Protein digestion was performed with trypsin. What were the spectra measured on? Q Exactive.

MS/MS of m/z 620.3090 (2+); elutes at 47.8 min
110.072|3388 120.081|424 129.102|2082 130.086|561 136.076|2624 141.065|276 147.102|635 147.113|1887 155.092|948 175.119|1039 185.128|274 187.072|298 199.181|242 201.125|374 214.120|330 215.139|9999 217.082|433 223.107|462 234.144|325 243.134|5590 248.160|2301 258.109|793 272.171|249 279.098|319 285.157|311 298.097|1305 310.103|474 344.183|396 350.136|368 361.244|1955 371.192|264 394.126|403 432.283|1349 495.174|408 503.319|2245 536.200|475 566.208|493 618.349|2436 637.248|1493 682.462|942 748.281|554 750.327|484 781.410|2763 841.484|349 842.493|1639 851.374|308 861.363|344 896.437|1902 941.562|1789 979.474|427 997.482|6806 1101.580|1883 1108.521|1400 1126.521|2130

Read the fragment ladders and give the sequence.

Precursor m/z = 620.3090, charge = 2+, neutral mass = 1238.603 Da.

y series, C-terminal end first, starting from the mass of water plus a proton (19.018):
y1 147.113: +128.095 = K
y2 248.160: +101.047 = T
y3 361.244: +113.084 = L/I
y4 432.283: +71.039 = A
y5 503.319: +71.036 = A
y6 618.349: +115.030 = D
y7 781.410: +163.061 = Y
y8 896.437: +115.027 = D
y9 997.482: +101.045 = T
y10 1126.521: +129.039 = E
From the end of the y ladder to the whole peptide (MH+): 113.09 = L/I

The b series goes from the N-terminus, and its starting value is a proton (1.007):
b2 243.134: +242.127 = perhaps E + L/I, or K + N (order unknown)
b3 344.183: +101.049 = T

Result: IETDYDAALTK, 1238.603 Da (calculated). Note that the steps do not separate L from I.

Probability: 0.99
Ion assignments:
* 129.10 = y1-H2O
* 130.09 = y1-NH3
* 136.08 = imm. Y
* 147.11 = y1
* 185.13 = int. AL
* 187.07 = int. DA
* 215.14 = a2
* 217.08 = int. TD
* 243.13 = b2
* 248.16 = y2
* 258.11 = int. DAA
* 279.10 = int. DY
* 344.18 = b3
* 350.14 = int. YDA
* 361.24 = y3
* 371.19 = int. DAAL
* 394.13 = int. DYD
* 432.28 = y4
* 495.17 = int. TDYD
* 503.32 = y5
* 618.35 = y6
* 781.41 = y7
* 861.36 = b8-H2O
* 896.44 = y8
* 979.47 = y9-H2O
* 997.48 = y9
* 1108.52 = y10-H2O
* 1126.52 = y10